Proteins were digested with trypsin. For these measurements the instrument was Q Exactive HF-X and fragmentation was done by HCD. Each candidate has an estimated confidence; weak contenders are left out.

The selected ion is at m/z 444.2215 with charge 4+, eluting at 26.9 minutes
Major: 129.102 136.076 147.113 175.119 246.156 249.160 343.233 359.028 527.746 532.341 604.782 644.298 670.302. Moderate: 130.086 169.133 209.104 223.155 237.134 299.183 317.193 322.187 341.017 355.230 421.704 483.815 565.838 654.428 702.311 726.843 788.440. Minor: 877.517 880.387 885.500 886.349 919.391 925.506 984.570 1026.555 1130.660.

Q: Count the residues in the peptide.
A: It contains 16 residues.

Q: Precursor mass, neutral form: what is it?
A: 1772.857 Da = 4 × (m/z − 1.00728).

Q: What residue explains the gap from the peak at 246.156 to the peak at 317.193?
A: A difference of 71.037 is observed; it matches alanine (A), residue mass 71.037.

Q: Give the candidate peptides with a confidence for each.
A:
* IAHIMGPPDRCEHAAR: confident, 99%

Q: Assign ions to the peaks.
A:
y1	175.119
y2	246.156
y3-H2O	299.183
y3	317.193
b3	322.187
y7++	421.704
y9++	527.746
y11++	604.782
y12++	670.302
y13++	726.843